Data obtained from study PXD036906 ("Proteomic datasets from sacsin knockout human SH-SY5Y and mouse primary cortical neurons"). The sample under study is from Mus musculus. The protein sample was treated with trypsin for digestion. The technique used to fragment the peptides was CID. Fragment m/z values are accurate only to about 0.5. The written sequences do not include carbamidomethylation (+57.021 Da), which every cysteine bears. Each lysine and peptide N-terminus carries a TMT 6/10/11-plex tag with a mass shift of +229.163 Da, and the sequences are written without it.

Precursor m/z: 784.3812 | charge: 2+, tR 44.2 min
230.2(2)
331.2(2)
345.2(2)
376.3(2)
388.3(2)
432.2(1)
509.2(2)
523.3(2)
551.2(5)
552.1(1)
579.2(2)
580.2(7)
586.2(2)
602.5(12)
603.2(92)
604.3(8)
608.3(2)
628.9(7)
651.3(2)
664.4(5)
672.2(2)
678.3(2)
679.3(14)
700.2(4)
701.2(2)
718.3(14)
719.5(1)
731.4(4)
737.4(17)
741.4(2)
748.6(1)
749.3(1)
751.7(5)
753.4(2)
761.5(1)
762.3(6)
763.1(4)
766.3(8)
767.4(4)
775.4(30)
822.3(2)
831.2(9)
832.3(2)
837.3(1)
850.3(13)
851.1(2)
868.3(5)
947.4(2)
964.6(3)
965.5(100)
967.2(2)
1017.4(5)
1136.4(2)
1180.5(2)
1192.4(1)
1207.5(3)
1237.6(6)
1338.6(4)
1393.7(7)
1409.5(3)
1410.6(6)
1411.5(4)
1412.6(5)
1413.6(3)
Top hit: TGYGEIN[Deamidated]GNAGER
Certainty: 98%
Alternative assignments: none
Formula: C62[13C]4H103N18[15N]O25; Calculated monoisotopic mass: 1566.7477 Da; Error: +0.1 ppm; Backbone bonds with an ion: 8 of 12; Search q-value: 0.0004; Protein match: FMR1-interacting protein NUFIP2 (Nufip2, Q5F2E7); Location: 93-105; Taxon: Mus musculus; Neutral mass: 1566.748 Da; Order not fixed by the main ion series: G2-Y3, G4-E5, G8-N9, G11-E12
Marked peaks:
230.2(2) (none)
331.2(2) (b1)
345.2(2) (none)
376.3(2) (none)
388.3(2) (none)
432.2(1) (none)
509.2(2) (none)
523.3(2) (a3)
551.2(5) (b3)
552.1(1) (b3 13C)
579.2(2) (none)
580.2(7) (a4)
586.2(2) (y6-NH3)
602.5(12) (none)
603.2(92) (y6)
604.3(8) (y6 13C)
608.3(2) (none)
628.9(7) (none)
651.3(2) (none)
664.4(5) (none)
672.2(2) (none)
678.3(2) (none)
679.3(14) (none)
700.2(4) (y7-H2O)
701.2(2) (none)
718.3(14) (y7)
719.5(1) (none)
731.4(4) (none)
737.4(17) (b5)
741.4(2) (none)
748.6(1) (none)
749.3(1) (none)
751.7(5) (none)
753.4(2) (none)
761.5(1) (none)
762.3(6) (none)
763.1(4) (none)
766.3(8) (none)
767.4(4) (none)
775.4(30) (parent-H2O++)
822.3(2) (none)
831.2(9) (y8)
832.3(2) (none)
837.3(1) (none)
850.3(13) (b6)
851.1(2) (b6 13C)
868.3(5) (none)
947.4(2) (b7-H2O)
964.6(3) (none)
965.5(100) (b7)
967.2(2) (none)
1017.4(5) (y10)
1136.4(2) (b9)
1180.5(2) (none)
1192.4(1) (none)
1207.5(3) (b10)
1237.6(6) (y12)
1338.6(4) (none)
1393.7(7) (b12)
1409.5(3) (none)
1410.6(6) (none)
1411.5(4) (none)
1412.6(5) (none)
1413.6(3) (none)